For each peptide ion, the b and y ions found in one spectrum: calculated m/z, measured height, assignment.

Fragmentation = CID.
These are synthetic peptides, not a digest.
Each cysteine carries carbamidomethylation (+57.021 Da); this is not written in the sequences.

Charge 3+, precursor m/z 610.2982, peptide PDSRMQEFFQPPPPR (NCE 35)
Peak: 175.119, Intensity: 6 y1
Peak: 185.116, Intensity: 6 y3(2+)
Peak: 213.087, Intensity: 12 b2
Peak: 228.614, Intensity: 5 b4(2+)
Peak: 233.642, Intensity: 37 y4(2+)
Peak: 272.172, Intensity: 13 y2
Peak: 282.169, Intensity: 254 y5(2+)
Peak: 294.134, Intensity: 5 b5(2+)
Peak: 300.119, Intensity: 7 b3
Peak: 346.198, Intensity: 12 y6(2+)
Peak: 358.163, Intensity: 195 b6(2+)
Peak: 369.224, Intensity: 46 y3
Peak: 419.732, Intensity: 12 y7(2+)
Peak: 422.685, Intensity: 46 b7(2+)
Peak: 456.220, Intensity: 18 b4
Peak: 466.277, Intensity: 167 y4
Peak: 493.266, Intensity: 13 y8(2+)
Peak: 496.219, Intensity: 121 b8(2+)
Peak: 557.788, Intensity: 19 y9(2+)
Peak: 563.330, Intensity: 999 y5
Peak: 569.753, Intensity: 181 b9(2+)
Peak: 587.261, Intensity: 25 b5
Peak: 633.782, Intensity: 923 b10(2+)
Peak: 682.309, Intensity: 68 b11(2+)
Peak: 687.337, Intensity: 13 y11(2+)
Peak: 691.389, Intensity: 129 y6
Peak: 715.319, Intensity: 55 b6
Peak: 730.835, Intensity: 22 b12(2+)
Peak: 765.388, Intensity: 24 y12(2+)
Peak: 779.361, Intensity: 40 b13(2+)
Peak: 808.904, Intensity: 30 y13(2+)
Peak: 838.457, Intensity: 37 y7
Peak: 844.362, Intensity: 65 b7
Peak: 866.417, Intensity: 19 y14(2+)
Peak: 985.525, Intensity: 12 y8
Peak: 991.430, Intensity: 70 b8
Peak: 1114.568, Intensity: 1 y9
Peak: 1138.499, Intensity: 57 b9
Peak: 1266.557, Intensity: 126 b10

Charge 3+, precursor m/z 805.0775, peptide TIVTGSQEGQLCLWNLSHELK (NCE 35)
Peak: 260.197, Intensity: 3 y2
Peak: 307.169, Intensity: 1 y5(2+)
Peak: 314.207, Intensity: 27 b3
Peak: 389.239, Intensity: 3 y3
Peak: 415.255, Intensity: 19 b4
Peak: 472.277, Intensity: 7 b5
Peak: 513.772, Intensity: 4 y8(2+)
Peak: 526.298, Intensity: 3 y4
Peak: 559.309, Intensity: 5 b6
Peak: 570.314, Intensity: 2 y9(2+)
Peak: 613.330, Intensity: 9 y5
Peak: 650.329, Intensity: 12 y10(2+)
Peak: 687.367, Intensity: 9 b7
Peak: 706.871, Intensity: 9 y11(2+)
Peak: 726.414, Intensity: 6 y6
Peak: 770.901, Intensity: 9 y12(2+)
Peak: 799.411, Intensity: 2 y13(2+)
Peak: 816.410, Intensity: 7 b8
Peak: 840.457, Intensity: 7 y7
Peak: 863.933, Intensity: 71 y14(2+)
Peak: 873.431, Intensity: 1 b9
Peak: 927.962, Intensity: 62 y15(2+)
Peak: 971.478, Intensity: 143 y16(2+)
Peak: 999.989, Intensity: 479 y17(2+)
Peak: 1001.490, Intensity: 81 b10
Peak: 1012.997, Intensity: 7 b18(2+)
Peak: 1026.537, Intensity: 6 y8
Peak: 1050.513, Intensity: 714 y18(2+)
Peak: 1077.518, Intensity: 6 b19(2+)
Peak: 1100.047, Intensity: 999 y19(2+)
Peak: 1114.574, Intensity: 2 b11
Peak: 1134.060, Intensity: 4 b20(2+)
Peak: 1139.621, Intensity: 6 y9
Peak: 1156.589, Intensity: 3 y20(2+)
Peak: 1274.604, Intensity: 1 b12
Peak: 1299.651, Intensity: 3 y10
Peak: 1387.689, Intensity: 2 b13
Peak: 1573.768, Intensity: 1 b14
Peak: 1597.816, Intensity: 1 y13

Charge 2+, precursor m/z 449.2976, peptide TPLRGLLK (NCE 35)
Peak: 147.113, Intensity: 211 y1
Peak: 199.108, Intensity: 22 b2
Peak: 234.650, Intensity: 1 b4(2+)
Peak: 260.197, Intensity: 115 y2
Peak: 263.161, Intensity: 2 b5(2+)
Peak: 312.192, Intensity: 29 b3
Peak: 319.703, Intensity: 29 b6(2+)
Peak: 350.247, Intensity: 36 y6(2+)
Peak: 373.281, Intensity: 9 y3
Peak: 376.245, Intensity: 56 b7(2+)
Peak: 398.774, Intensity: 450 y7(2+)
Peak: 430.302, Intensity: 65 y4
Peak: 468.293, Intensity: 54 b4
Peak: 525.314, Intensity: 15 b5
Peak: 586.404, Intensity: 48 y5
Peak: 638.398, Intensity: 292 b6
Peak: 699.488, Intensity: 100 y6
Peak: 751.482, Intensity: 999 b7
Peak: 796.540, Intensity: 27 y7

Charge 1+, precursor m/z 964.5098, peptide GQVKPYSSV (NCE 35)
Peak: 285.156, Intensity: 241 b3
Peak: 413.251, Intensity: 53 b4
Peak: 455.214, Intensity: 26 y4
Peak: 510.303, Intensity: 37 b5
Peak: 552.266, Intensity: 999 y5
Peak: 673.367, Intensity: 457 b6
Peak: 680.361, Intensity: 754 y6
Peak: 760.399, Intensity: 653 b7
Peak: 779.430, Intensity: 288 y7
Peak: 847.431, Intensity: 601 b8

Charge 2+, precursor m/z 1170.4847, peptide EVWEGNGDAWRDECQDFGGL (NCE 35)
Peak: 393.213, Intensity: 47 y4
Peak: 415.198, Intensity: 31 b3
Peak: 508.240, Intensity: 73 y5
Peak: 544.240, Intensity: 56 b4
Peak: 601.262, Intensity: 37 b5
Peak: 636.299, Intensity: 85 y6
Peak: 650.789, Intensity: 18 b11(2+)
Peak: 708.302, Intensity: 20 b12(2+)
Peak: 715.305, Intensity: 37 b6
Peak: 727.312, Intensity: 18 y12(2+)
Peak: 772.326, Intensity: 34 b7
Peak: 772.824, Intensity: 34 b13(2+)
Peak: 784.825, Intensity: 14 y13(2+)
Peak: 796.329, Intensity: 160 y7
Peak: 813.336, Intensity: 23 y14(2+)
Peak: 852.839, Intensity: 55 b14(2+)
Peak: 870.358, Intensity: 54 y15(2+)
Peak: 887.353, Intensity: 89 b8
Peak: 898.868, Intensity: 109 y16(2+)
Peak: 916.868, Intensity: 60 b15(2+)
Peak: 925.372, Intensity: 93 y8
Peak: 958.390, Intensity: 90 b9
Peak: 963.390, Intensity: 187 y17(2+)
Peak: 1040.399, Intensity: 184 y9
Peak: 1047.916, Intensity: 590 b17(2+)
Peak: 1056.429, Intensity: 999 y18(2+)
Peak: 1104.937, Intensity: 221 b19(2+)
Peak: 1105.964, Intensity: 179 y19(2+)
Peak: 1144.469, Intensity: 168 b10
Peak: 1196.500, Intensity: 519 y10
Peak: 1300.571, Intensity: 218 b11
Peak: 1382.579, Intensity: 294 y11
Peak: 1415.597, Intensity: 115 b12
Peak: 1453.616, Intensity: 250 y12
Peak: 1544.640, Intensity: 236 b13
Peak: 1568.643, Intensity: 66 y13
Peak: 1625.665, Intensity: 184 y14
Peak: 1704.671, Intensity: 125 b14
Peak: 1739.708, Intensity: 70 y15
Peak: 1796.729, Intensity: 212 y16
Peak: 1832.729, Intensity: 171 b15
Peak: 1925.772, Intensity: 38 y17
Peak: 1947.756, Intensity: 127 b16

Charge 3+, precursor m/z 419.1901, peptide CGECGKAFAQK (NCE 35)
Peak: 138.089, Intensity: 3 y2(2+)
Peak: 147.113, Intensity: 95 y1
Peak: 173.608, Intensity: 8 y3(2+)
Peak: 218.059, Intensity: 78 b2
Peak: 247.142, Intensity: 79 y4(2+)
Peak: 275.171, Intensity: 23 y2
Peak: 282.661, Intensity: 80 y5(2+)
Peak: 346.208, Intensity: 352 y3
Peak: 346.708, Intensity: 321 y6(2+)
Peak: 347.102, Intensity: 321 b3
Peak: 375.219, Intensity: 400 y7(2+)
Peak: 382.147, Intensity: 92 b7(2+)
Peak: 455.234, Intensity: 651 y8(2+)
Peak: 491.199, Intensity: 124 b9(2+)
Peak: 493.277, Intensity: 264 y4
Peak: 507.133, Intensity: 50 b4
Peak: 519.755, Intensity: 562 y9(2+)
Peak: 548.266, Intensity: 999 y10(2+)
Peak: 555.229, Intensity: 99 b10(2+)
Peak: 564.154, Intensity: 493 b5
Peak: 564.314, Intensity: 493 y5
Peak: 692.249, Intensity: 55 b6
Peak: 692.409, Intensity: 55 y6
Peak: 749.430, Intensity: 24 y7
Peak: 763.286, Intensity: 47 b7
Peak: 909.461, Intensity: 6 y8
Peak: 910.355, Intensity: 25 b8
Peak: 981.392, Intensity: 21 b9